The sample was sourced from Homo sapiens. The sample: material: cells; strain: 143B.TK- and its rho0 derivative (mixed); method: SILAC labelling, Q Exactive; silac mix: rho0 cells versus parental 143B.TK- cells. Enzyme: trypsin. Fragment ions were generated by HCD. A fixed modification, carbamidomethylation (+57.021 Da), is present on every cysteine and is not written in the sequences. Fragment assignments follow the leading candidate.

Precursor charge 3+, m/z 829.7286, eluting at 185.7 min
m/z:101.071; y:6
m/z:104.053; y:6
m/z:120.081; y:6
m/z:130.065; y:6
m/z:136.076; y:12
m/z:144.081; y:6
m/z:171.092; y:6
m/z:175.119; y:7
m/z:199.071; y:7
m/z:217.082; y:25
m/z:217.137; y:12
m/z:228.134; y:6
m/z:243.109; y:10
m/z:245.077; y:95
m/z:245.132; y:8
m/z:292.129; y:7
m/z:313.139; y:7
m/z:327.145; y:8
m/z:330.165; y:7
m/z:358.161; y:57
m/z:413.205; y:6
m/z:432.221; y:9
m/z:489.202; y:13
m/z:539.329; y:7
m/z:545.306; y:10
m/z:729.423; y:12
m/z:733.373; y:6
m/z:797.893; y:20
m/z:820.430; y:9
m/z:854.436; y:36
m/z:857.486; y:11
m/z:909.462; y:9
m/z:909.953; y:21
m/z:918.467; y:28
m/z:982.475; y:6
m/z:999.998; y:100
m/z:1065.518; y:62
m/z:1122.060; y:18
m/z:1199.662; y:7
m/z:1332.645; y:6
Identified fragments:
175.119	y1 +R
432.221	y3 +QE
545.306	y4 +L
729.423	y6 +AI
857.486	y7 +Q
733.373	y12^2
797.893	y13^2 +E
854.436	y14^2 +L
918.467	y15^2 +Q
999.998	y16^2 +Y
1065.518	y17^2 +M
1122.060	y18^2 +L
245.077	b2 +N(+0.98)E
358.161	b3 +L
489.202	b4 +M
909.462	y15-H2O^2
909.953	y15-NH3^2
217.082	a2
330.165	a3
217.137	internal LM-CO
245.132	internal LM
292.129	internal YQ
101.071	imm(Q)
104.053	imm(M)
136.076	imm(Y)
Best candidate: N(+0.98)ELMYQLEQDHDLQAILQER
Certainty: confident
Alternatives: none
Modified residues: deamidation on N1
Intensity explained: 85%
Protein: ATP-dependent RNA helicase A (DHX9, Q08211)
Protein positions: 366-385
Protein's organism: Homo sapiens
Precursor neutral mass: 2486.164 Da
Order not fixed by the main ion series: N1-E2, Q9-L13, A15-I16, Q18-E19